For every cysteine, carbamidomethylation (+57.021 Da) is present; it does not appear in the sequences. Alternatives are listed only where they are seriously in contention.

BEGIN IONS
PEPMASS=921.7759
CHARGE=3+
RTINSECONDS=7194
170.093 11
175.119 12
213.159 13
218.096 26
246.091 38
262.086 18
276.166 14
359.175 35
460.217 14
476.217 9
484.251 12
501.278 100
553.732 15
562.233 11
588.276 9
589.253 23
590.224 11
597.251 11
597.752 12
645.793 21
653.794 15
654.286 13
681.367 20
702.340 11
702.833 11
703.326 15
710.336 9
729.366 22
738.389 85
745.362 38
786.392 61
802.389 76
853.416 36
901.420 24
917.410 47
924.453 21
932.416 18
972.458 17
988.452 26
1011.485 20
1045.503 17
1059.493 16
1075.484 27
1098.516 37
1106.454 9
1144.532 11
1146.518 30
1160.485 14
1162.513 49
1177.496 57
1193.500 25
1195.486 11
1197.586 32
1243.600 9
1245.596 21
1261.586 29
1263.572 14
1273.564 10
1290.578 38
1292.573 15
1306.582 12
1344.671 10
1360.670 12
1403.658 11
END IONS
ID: NMITGAAQM(ox)DGAILVVSSADGPM(ox)PQTR
Reliability: 0.98
Other candidates: none in contention
Mods: oxidation on M9 and oxidation on M23
Chemical formula: C113H191N33O41S3
Theoretical neutral mass: 2762.3037 Da
Explained intensity: 62%
Taxon: Bdellovibrio bacteriovorus
Precursor neutral mass: 2762.306 Da
Marked peaks:
| m/z | ion |
|---|---|
| 175.119 | y1 +R |
| 276.166 | y2 +T |
| 501.278 | y4 +PQ |
| 745.362 | y6 +PM(ox) |
| 802.389 | y7 +G |
| 917.410 | y8 +D |
| 988.452 | y9 +A |
| 1075.484 | y10 +S |
| 1162.513 | y11 +S |
| 1261.586 | y12 +V |
| 246.091 | b2 +NM |
| 359.175 | b3 +I |
| 460.217 | b4 +T |
| 588.276 | b6 +GA |
| 1106.454 | b11 |
| 1177.496 | b12 +A |
| 1290.578 | b13 +I |
| 1403.658 | b14 +L |
| 484.251 | y4-NH3 |
| 681.367 | y6-CH4SO |
| 738.389 | y7-CH4SO |
| 853.416 | y8-CH4SO |
| 924.453 | y9-CH4SO |
| 1011.485 | y10-CH4SO |
| 1098.516 | y11-CH4SO |
| 1197.586 | y12-CH4SO |
| 1273.564 | b13-NH3 |
| 218.096 | a2 |
| 213.159 | int(LV) |

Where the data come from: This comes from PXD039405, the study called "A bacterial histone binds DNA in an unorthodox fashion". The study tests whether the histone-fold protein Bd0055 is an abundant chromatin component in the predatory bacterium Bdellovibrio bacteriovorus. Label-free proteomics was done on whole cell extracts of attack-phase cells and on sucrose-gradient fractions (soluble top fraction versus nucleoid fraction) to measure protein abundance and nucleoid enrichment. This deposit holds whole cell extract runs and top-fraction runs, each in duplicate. Sample details: organism: Bdellovibrio bacteriovorus; material: cells; extract: whole cell extract; method: Q Exactive, HCD, 120 min gradient. Digest: trypsin. Note that fragmentation was by HCD.